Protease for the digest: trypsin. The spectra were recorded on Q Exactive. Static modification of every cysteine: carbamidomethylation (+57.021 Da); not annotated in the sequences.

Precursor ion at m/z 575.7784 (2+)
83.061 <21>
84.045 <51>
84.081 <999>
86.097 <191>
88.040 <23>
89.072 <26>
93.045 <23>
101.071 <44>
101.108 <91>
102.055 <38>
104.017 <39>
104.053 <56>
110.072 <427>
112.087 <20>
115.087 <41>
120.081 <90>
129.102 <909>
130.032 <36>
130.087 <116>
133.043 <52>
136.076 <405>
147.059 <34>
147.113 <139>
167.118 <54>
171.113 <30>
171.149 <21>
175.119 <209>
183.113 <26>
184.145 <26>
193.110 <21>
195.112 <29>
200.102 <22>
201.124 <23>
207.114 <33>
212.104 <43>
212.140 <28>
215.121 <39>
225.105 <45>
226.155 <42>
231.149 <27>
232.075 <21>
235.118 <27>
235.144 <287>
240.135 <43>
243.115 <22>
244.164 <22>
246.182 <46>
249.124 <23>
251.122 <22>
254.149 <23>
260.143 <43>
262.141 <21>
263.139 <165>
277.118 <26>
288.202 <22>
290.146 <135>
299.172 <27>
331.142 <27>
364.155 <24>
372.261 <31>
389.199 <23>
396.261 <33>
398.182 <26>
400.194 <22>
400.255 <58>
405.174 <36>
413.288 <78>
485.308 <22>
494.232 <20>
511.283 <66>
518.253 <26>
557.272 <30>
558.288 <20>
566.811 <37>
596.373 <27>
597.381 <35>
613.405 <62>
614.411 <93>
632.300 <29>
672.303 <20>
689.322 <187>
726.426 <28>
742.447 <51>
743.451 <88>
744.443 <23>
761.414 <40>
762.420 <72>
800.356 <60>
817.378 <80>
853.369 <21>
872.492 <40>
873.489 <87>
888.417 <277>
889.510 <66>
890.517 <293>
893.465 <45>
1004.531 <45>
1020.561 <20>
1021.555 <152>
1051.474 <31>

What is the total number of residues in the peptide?
Residue count: 10.

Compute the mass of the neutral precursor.
1149.542 Da, obtained as 2 × (m/z − 1.00728).

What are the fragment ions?
- 175.119: y1
- 290.146: y2
- 405.174: y3
- 518.253: y4
- 632.300: y5
- 689.322: y6
- 817.378: y7
- 888.417: y8
- 1051.474: y9
- 263.139: b2
- 800.356: y7-NH3
- 235.144: a2
- 84.045: Imm-Q-NH3
- 86.097: Imm-L/I
- 88.040: Imm-D
- 101.071: Imm-Q
- 112.087: Imm-R-NH3
- 136.076: Imm-Y

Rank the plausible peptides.
VYAQGNLDDR - very high

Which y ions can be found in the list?
y1, y2, y3, y4, y5, y6, y7, y8 and y9.

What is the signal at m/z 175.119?
The annotation at m/z 175.119 is y1, which stands for the last residue (R), charge 1+.

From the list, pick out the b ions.
b2.